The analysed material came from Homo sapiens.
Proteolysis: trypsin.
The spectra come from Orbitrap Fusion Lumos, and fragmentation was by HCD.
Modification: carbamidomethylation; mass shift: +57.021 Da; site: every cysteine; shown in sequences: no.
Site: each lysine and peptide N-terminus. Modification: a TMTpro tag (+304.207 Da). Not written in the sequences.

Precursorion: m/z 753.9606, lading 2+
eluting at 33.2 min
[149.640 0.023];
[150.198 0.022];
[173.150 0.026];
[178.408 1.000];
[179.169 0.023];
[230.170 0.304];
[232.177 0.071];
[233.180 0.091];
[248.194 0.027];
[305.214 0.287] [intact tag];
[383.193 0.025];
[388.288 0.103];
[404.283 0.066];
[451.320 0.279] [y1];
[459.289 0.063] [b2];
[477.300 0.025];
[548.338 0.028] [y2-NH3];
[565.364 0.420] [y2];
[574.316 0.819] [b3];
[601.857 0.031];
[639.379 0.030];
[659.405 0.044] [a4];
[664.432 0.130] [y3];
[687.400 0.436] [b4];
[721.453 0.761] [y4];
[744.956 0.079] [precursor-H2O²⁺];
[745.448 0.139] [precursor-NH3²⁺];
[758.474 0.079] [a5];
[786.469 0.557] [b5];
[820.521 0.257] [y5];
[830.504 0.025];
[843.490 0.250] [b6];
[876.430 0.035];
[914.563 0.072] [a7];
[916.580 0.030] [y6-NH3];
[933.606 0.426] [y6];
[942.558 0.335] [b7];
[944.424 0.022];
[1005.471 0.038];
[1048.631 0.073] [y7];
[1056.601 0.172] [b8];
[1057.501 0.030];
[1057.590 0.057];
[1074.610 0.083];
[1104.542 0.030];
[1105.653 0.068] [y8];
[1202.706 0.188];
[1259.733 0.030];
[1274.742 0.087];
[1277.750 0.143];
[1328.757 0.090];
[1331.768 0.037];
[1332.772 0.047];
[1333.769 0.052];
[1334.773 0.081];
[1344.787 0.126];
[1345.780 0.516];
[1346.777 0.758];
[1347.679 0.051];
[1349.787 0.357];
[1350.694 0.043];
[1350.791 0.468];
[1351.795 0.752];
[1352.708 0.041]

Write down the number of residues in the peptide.
Length: 9 residues.

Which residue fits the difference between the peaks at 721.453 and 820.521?
Gap 99.068: valine (V), residue mass 99.068.

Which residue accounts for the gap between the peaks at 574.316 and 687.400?
The difference is 113.084, which corresponds to leucine or isoleucine (L/I), residue mass 113.084.

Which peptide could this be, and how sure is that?
PGDLVGVNK
Est. probability: 99%

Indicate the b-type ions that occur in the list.
b2, b3, b4, b5, b6, b7 and b8.

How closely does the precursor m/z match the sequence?
Expected m/z 753.9604; deviation +0.2 ppm.

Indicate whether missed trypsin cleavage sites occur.
Count: 0.